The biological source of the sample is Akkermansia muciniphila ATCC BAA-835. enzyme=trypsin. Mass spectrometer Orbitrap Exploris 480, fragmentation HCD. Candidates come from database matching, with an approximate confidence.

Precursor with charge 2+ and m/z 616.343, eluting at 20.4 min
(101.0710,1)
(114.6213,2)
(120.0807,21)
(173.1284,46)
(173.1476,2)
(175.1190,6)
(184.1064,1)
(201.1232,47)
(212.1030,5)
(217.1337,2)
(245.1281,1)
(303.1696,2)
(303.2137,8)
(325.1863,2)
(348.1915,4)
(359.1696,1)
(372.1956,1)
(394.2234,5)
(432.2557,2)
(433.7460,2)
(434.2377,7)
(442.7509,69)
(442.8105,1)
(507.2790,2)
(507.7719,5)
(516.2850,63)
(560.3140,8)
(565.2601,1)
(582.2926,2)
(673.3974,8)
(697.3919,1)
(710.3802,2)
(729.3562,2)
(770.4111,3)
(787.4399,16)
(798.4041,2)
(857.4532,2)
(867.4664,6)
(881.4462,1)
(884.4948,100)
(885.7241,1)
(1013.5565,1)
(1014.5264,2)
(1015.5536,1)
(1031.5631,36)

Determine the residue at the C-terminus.
R, that is, arginine.

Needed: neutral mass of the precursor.
(m/z − 1.00728) × 2 = 1230.671 Da.

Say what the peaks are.
884.4948 y7
442.7509 y7(2+)
516.2850 y8(2+)
201.1232 b2
173.1284 a2
1031.5631 y8
120.0807 imm(F)
787.4399 y6
303.2137 y2
673.3974 y5
560.3140 y4
434.2377 y7-NH3(2+)
175.1190 y1
867.4664 y7-NH3
507.7719 y8-NH3(2+)
212.1030 internal PN
394.2234 y6(2+)
348.1915 b3
770.4111 y6-NH3
432.2557 y3
325.1863 internal PNL
710.3802 internal PNLQEK
217.1337 internal FP-CO
507.2790 y8-H2O(2+)
433.7460 y7-H2O(2+)
359.1696 internal FPN
245.1281 internal FP
101.0710 imm(Q)
1013.5565 y8-H2O
184.1064 internal PN-CO

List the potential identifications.
TVFPNLQEKR, probability 99%

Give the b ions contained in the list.
b2 and b3.

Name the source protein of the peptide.
Large ribosomal subunit protein bL28 (rpmB, B2URC9), residues 41 to 50.